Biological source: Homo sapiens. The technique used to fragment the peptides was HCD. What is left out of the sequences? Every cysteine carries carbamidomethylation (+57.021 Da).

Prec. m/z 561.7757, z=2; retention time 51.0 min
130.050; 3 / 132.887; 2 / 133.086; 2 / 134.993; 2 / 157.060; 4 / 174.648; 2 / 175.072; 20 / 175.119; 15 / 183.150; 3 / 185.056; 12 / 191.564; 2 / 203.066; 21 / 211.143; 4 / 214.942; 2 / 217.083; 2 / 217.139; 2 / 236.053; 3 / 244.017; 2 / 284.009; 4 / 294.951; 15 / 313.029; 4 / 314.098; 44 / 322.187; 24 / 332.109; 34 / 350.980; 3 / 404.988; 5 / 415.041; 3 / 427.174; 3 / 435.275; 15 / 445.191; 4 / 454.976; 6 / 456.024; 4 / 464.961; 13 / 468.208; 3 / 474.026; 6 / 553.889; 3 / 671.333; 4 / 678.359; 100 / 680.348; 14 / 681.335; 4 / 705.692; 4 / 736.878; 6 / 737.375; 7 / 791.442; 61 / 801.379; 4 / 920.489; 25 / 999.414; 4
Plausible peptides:
1. DSEIDQLFR (high)
Modified residues: none | Formula: C48H75N13O18 | Monoisotopic mass: 1121.5353 Da | Precursor mass error: +1.4 ppm | Residues whose order the peaks leave open: D1-S2, D5-Q6
Fragment ions: 175.119 y1, 322.187 y2, 435.275 y3, 678.359 y5, 791.442 y6, 920.489 y7, 203.066 b2, 332.109 b3, 445.191 b4, 185.056 b2-18, 314.098 b3-18, 175.072 a2, 217.083 internal SE